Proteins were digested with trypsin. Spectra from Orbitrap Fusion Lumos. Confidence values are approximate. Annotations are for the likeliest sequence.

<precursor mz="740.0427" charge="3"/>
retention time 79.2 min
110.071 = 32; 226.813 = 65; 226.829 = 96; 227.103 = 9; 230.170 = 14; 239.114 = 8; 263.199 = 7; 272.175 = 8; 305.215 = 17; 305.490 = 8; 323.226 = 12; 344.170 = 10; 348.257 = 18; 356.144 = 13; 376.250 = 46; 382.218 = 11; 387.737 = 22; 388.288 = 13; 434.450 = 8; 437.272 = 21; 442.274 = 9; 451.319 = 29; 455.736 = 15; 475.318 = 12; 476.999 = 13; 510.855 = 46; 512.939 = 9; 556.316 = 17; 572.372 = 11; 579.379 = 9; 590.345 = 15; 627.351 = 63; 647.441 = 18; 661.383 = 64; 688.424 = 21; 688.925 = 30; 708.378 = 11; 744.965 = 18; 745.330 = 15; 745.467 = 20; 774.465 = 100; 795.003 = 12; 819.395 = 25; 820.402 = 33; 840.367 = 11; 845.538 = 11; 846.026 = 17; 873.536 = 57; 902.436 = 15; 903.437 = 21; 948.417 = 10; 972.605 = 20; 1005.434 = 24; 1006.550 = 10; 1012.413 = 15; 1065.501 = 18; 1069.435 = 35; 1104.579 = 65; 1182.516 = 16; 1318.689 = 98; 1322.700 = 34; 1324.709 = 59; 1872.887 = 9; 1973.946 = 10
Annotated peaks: {"475.318": "b2+ +(tmtpro)-GI", "590.345": "b3+ +D", "661.383": "b4+ +A", "774.465": "b5+ +L", "873.536": "b6+ +V", "972.605": "b7+ +V", "840.367": "y8-CH4SO+", "1012.413": "y10-CH4SO+", "1069.435": "y11-CH4SO+", "1182.516": "y12-CH4SO+", "845.538": "a6+", "305.215": "cleaved tag"}
Peptide call: (tmtpro)-GIDALVVIGGDGSYM(ox)GAM(ox)R, 90%
Mods: a TMTpro tag on the N-terminus, oxidation on M15 and oxidation on M18; Neutral mass: 2217.106 Da; Order not shown by the fragments: G1-I2, I8-R19
Another precursor seems to contribute: (tmtpro)-APVAESFIWR (2+, m/z 740.42): b3+ 572.372, y5+ 708.378, b7+ 1006.550, y9+ 1104.579